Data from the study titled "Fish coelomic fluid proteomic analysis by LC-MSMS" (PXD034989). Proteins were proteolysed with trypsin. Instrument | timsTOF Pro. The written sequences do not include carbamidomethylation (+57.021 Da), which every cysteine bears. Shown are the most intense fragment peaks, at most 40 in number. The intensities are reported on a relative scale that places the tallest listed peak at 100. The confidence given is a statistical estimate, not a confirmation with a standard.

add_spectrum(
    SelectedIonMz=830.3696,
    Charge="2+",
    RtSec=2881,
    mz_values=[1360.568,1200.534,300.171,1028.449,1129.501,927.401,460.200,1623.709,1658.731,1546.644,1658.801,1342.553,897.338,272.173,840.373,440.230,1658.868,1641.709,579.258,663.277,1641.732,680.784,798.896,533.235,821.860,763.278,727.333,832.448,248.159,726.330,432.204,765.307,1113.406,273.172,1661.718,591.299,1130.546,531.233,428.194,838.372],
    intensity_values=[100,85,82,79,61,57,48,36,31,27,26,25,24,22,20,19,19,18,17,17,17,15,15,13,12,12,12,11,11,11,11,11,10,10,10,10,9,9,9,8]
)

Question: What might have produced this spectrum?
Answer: LWCATTSNFDTDTK, confident, 99%

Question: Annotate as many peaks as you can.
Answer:
* 248.159 = y2
* 579.258 = y5
* 726.330 = y6
* 840.373 = y7
* 927.401 = y8
* 1028.449 = y9
* 1129.501 = y10
* 1200.534 = y11
* 1360.568 = y12
* 680.784 = y12++
* 1546.644 = y13
* 300.171 = b2
* 460.200 = b3
* 531.233 = b4
* 1342.553 = y12-H2O
* 765.307 = y13-NH3++
* 272.173 = a2
* 432.204 = a3
* 821.860 = precursor-NH3++

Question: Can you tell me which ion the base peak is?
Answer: The peak at m/z 1360.568 is y12: the last 12 residues (CATTSNFDTDTK), charge 1+.

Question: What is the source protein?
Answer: Matrix metalloproteinase-9 (mmp9, A0A8K9VCZ5, Oncorhynchus mykiss), residues 375 to 388.

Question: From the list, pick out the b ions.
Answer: b2, b3 and b4.

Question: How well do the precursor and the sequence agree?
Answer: The m/z should be 830.3696 in theory, so the error is 0.0 ppm.